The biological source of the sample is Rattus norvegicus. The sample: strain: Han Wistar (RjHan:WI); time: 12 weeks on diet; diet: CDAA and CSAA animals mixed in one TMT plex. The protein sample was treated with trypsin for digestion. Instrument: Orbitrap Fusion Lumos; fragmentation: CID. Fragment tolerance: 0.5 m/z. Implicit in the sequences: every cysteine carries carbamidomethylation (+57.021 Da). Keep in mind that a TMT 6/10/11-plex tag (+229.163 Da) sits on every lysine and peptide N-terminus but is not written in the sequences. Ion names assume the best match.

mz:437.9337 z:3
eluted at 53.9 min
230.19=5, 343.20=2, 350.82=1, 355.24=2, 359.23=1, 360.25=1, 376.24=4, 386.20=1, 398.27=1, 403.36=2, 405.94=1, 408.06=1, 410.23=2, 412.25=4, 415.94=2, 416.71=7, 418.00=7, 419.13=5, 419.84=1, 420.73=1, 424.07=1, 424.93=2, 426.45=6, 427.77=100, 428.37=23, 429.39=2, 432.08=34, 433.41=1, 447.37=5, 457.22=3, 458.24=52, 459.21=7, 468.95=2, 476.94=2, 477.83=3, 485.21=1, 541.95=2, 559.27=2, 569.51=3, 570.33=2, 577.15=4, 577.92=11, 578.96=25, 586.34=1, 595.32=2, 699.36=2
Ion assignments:
376.24: y1
447.37: y2
427.77: y5^2
458.24: b2
432.08: precursor-H2O^3
459.21: b2 13C
Leading candidate: LDHNRAK [firm]
Chemical formula: C51[13C]8H100N16[15N]2O15 | Monoisotopic mass: 1310.7825 Da | Error: -2.4 ppm | Bonds covered: 3 of 6 | Organism: Rattus norvegicus | Measured neutral mass: 1310.779 Da | Order taken from the database: L1-D2, H3-R5